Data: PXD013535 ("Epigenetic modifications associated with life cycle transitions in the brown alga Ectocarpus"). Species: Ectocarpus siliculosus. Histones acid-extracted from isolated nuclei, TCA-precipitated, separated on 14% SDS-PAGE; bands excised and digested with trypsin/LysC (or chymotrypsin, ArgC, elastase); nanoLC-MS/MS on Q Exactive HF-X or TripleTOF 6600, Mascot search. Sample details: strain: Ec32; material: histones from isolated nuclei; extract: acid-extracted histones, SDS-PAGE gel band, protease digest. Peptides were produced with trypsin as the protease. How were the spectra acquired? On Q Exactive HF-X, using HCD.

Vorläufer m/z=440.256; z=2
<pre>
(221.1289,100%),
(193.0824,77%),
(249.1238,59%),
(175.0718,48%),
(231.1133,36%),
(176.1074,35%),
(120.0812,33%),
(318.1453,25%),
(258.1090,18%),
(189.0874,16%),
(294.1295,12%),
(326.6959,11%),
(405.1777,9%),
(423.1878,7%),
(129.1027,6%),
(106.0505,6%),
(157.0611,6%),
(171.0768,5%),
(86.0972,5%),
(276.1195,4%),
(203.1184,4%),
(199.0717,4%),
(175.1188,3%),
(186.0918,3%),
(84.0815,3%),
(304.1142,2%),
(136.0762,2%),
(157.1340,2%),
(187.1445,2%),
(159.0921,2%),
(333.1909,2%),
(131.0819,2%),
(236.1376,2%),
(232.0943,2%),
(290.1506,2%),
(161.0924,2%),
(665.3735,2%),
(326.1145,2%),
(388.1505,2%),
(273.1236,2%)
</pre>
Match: LTYAQRK
Match confidence: 0.60
Assignments: {"imm. K-NH3": 84.0815, "imm. L/I": 86.0972, "y1-H2O": 129.1027, "imm. Y": 136.0762, "a2": 187.1445, "y5++": 333.1909, "y5": 665.3735}